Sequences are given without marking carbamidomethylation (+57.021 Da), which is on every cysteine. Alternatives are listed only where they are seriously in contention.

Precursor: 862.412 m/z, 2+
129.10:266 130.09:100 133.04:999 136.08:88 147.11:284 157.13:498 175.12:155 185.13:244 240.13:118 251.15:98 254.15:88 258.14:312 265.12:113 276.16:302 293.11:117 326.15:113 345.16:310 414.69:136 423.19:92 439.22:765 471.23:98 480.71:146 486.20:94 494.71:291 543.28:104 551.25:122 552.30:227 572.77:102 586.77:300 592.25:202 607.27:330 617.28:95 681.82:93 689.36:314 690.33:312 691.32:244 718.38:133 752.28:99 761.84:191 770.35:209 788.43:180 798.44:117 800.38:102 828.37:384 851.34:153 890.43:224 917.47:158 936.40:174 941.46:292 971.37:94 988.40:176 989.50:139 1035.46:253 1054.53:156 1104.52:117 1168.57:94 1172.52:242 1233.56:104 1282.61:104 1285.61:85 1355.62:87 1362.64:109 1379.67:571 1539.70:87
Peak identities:
ion	m/z
y1-H2O	129.10
y1-NH3	130.09
immonium C(cam)	133.04
immonium Y	136.08
y1	147.11
a2	157.13
b2	185.13
internal HI	251.15
y2-H2O	258.14
internal YE-CO	265.12
y2	276.16
internal YE	293.11
internal PNN	326.15
b3	345.16
y3	439.22
y4	552.30
b10²⁺	586.77
internal PNNHE	592.25
y11-NH3²⁺	681.82
y5	689.36
y11²⁺	690.33
internal PNNHEV	691.32
y12-NH3²⁺	761.84
y12²⁺	770.35
y6	788.43
y7	917.47
b8	936.40
b9	1035.46
y8	1054.53
y9	1168.57
b10	1172.52
y10	1282.61
b11	1285.61
y11-NH3	1362.64
y11	1379.67
y12	1539.70
Candidates:
1. AICPNNHEVHIYEK [0.99]
Formula: C75H114N22O23S; Share of listed intensity explained: 68%; Cleavages seen: 12 of 13; Neutral mass: 1722.809 Da

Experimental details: Material from Homo sapiens was analysed. The sample: clinical group: histologically normal; time: adult; material: natural killer cells; extract: basic reversed-phase peptide fractionation; method: basic reversed-phase fractionation, LTQ Orbitrap Elite; fraction: 22. Fragmentation was done with HCD.